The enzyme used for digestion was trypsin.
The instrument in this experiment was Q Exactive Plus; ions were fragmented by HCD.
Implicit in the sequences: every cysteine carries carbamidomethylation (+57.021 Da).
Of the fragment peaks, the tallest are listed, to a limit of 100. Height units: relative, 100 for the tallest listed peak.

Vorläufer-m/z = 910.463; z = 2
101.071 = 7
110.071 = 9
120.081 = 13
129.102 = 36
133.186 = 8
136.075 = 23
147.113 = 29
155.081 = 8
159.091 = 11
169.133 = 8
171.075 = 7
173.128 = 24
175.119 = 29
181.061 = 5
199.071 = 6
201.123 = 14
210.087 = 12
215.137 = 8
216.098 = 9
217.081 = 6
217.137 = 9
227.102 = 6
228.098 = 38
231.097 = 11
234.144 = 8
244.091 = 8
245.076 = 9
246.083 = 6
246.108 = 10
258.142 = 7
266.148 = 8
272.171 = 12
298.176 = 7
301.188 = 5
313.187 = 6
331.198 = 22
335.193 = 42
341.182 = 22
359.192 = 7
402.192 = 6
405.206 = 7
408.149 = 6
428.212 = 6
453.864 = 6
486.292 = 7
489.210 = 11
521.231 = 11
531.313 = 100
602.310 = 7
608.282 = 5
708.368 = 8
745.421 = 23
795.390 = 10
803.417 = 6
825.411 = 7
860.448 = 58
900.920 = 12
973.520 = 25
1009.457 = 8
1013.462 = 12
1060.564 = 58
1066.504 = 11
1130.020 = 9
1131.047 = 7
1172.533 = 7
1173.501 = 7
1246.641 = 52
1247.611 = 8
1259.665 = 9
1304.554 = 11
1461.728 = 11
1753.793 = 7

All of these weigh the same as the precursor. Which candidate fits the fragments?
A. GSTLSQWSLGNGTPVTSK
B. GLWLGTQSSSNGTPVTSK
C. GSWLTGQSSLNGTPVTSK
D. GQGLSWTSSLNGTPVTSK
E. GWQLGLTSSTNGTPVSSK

Candidate A, GSTLSQWSLGNGTPVTSK.

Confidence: 0.99
Identified fragments: y1 147.113, y2 234.144, y3 335.193, y5 531.313, y8 803.417, y9 860.448, y10 973.520, y11 1060.564, y12 1246.641, y14 1461.728, b3 246.108, b4 359.192, y1-H2O 129.102, b3-H2O 228.098, b4-H2O 341.182, b5-H2O 428.212, a4 331.198, int(LS-CO) 173.128, int(LS) 201.123, int(TL) 215.137, int(SQ) 216.098, int(SLG) 258.142, int(TPV) 298.176, int(SQWS) 489.210, imm(Q) 101.071, imm(W) 159.091